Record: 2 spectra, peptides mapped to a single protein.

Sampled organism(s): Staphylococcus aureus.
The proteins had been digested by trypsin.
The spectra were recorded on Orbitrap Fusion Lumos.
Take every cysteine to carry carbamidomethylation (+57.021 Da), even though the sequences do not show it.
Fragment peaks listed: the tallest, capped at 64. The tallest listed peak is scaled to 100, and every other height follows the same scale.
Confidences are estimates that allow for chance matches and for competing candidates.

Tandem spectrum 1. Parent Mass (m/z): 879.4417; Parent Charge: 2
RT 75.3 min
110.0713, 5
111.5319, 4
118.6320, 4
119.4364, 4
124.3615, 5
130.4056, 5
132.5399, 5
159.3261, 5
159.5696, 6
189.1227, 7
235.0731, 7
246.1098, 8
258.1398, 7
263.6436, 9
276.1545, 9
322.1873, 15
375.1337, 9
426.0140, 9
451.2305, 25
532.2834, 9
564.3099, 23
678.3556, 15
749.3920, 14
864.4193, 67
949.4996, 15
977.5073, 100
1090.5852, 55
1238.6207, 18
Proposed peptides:
* LAHEINADLIM[Oxidation]SGTSGL, probability 0.99
Assigned peaks: y2 = 189.1227, y3 = 276.1545, b3 = 322.1873, b4 = 451.2305, b5 = 564.3099, b6 = 678.3556, b7 = 749.3920, b8 = 864.4193, b9 = 977.5073, b10 = 1090.5852, M[Oxidation]S internal = 235.0731, SGT internal = 246.1098, imm. H = 110.0713

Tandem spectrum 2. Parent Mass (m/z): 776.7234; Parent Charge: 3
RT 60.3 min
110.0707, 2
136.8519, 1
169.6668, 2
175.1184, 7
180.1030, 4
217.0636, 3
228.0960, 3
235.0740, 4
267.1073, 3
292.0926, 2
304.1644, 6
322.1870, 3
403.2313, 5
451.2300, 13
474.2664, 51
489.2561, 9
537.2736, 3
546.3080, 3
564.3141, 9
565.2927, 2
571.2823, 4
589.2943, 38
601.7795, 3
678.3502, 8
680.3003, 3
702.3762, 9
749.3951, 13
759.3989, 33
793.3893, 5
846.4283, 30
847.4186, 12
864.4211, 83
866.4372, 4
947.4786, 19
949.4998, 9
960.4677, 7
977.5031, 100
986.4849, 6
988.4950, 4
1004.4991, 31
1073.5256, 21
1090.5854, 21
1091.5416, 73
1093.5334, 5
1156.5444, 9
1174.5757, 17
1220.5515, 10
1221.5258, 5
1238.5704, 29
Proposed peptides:
* LAHEINADLIM[Oxidation]SGTSGLN[Deamidated]AVER, probability 0.99
Assigned peaks: y1 = 175.1184, y2 = 304.1644, y3 = 403.2313, y4 = 474.2664, y5 = 589.2943, y6 = 702.3762, y7 = 759.3989, y8 = 846.4283, y9 = 947.4786, y10 = 1004.4991, y11 = 1091.5416, y12 = 1238.5704, b3 = 322.1870, b4 = 451.2300, b5 = 564.3141, b6 = 678.3502, b7 = 749.3951, b8 = 864.4211, b9 = 977.5031, b9++ = 489.2561, b10 = 1090.5854, y5-H2O = 571.2823, y10-H2O = 986.4849, y11-H2O = 1073.5256, y12-CH4SO = 1174.5757, y12-H2O = 1220.5515, b5-H2O = 546.3080, M[Oxidation]S-H2O internal = 217.0636, M[Oxidation]S internal = 235.0740, HE internal = 267.1073, imm. H = 110.0707

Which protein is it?
Putative universal stress protein SAV1710 (SAV1710, Q99TF3).

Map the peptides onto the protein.
LAHEINADLIMSGTSGL (100-116), LAHEINADLIMSGTSGLNAVER (100-121).

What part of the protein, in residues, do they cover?
covered=22; length=166 residues; coverage=13%